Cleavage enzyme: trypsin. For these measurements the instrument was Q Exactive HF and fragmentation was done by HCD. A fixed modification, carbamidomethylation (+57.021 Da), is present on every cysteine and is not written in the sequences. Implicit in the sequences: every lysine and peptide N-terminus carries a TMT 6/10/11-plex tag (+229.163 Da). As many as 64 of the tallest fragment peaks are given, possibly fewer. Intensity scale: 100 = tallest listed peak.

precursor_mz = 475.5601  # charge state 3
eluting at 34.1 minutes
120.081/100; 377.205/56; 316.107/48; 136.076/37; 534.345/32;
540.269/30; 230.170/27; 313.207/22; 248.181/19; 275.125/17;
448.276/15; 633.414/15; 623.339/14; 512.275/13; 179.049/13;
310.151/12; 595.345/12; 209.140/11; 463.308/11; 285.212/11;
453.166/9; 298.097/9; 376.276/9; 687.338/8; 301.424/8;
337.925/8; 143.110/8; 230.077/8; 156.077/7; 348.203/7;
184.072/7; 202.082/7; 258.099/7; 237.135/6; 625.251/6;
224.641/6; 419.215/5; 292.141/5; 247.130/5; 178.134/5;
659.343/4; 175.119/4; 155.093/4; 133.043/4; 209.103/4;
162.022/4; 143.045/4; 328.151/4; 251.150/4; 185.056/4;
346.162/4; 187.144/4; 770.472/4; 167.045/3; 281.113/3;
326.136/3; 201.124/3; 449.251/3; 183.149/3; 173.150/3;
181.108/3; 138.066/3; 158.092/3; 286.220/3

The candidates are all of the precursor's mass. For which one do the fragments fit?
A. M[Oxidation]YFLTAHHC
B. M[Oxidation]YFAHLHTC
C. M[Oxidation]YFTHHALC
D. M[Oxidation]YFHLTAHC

Answer: A
The matched b and y ions number 7 for A, 4 for B, 4 for C and 5 for D.

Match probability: 99%
Marked peaks: 120.08 [imm(F)], 133.04 [imm(C(cam))], 136.08 [imm(Y)], 179.05 [y1], 181.11 [int. AH-CO], 209.10 [int. AH], 230.17 [whole tag], 247.13 [int. HH-CO], 275.13 [int. HH], 292.14 [int. TAH-H2O], 298.10 [y2-H2O], 310.15 [int. TAH], 316.11 [y2], 346.16 [int. AHH], 377.21 [b1], 453.17 [y3], 512.28 [a2], 540.27 [b2], 623.34 [b3-CH4SO], 625.25 [y5], 659.34 [a3], 687.34 [b3]